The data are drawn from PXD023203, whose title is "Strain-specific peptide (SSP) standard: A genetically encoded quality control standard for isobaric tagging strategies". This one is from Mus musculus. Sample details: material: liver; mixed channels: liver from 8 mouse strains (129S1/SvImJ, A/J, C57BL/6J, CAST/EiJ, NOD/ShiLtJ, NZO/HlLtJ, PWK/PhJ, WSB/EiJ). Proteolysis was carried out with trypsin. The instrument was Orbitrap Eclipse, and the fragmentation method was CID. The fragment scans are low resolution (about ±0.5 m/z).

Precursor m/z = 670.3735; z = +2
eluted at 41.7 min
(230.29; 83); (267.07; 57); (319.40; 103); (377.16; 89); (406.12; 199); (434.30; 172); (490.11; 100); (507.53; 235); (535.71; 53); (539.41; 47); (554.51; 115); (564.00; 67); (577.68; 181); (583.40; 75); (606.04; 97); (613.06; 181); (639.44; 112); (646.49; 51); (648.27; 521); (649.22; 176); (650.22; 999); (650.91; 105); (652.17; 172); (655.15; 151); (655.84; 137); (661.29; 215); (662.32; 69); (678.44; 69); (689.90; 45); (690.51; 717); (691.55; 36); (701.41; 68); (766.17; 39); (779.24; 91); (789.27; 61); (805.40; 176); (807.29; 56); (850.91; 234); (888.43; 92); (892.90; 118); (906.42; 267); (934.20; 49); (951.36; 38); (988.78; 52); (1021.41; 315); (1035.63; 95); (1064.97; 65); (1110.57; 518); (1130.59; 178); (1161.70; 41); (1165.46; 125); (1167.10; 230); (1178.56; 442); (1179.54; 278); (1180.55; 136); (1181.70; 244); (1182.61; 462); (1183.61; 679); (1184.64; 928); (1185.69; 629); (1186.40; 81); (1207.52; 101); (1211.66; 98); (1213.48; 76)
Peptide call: [TMTpro]-ETDISTLTR
ID confidence: secure, 99%
Modified residues: a TMTpro tag on the N-terminus
Precursor error: +0.7 ppm
Explained intensity: 27%
Bonds covered: 6 of 8
From protein: Fructose-1,6-bisphosphatase 1 (Fbp1, Q9QXD6)
Organism: Mus musculus
Observed mass: 1338.732 Da
Residues the ladder does not order: I4-S5, L7-T8
Interpreted peaks: a1 at 406.12; b1 at 434.30; y4 at 490.11; a2 at 507.53; b3 at 650.22; parent-H2O²⁺ at 661.29; y6 at 690.51; y6 iso1 at 691.55; y7 at 805.40; y8-H2O at 888.43; y8 at 906.42; b6 at 951.36; b8 at 1165.46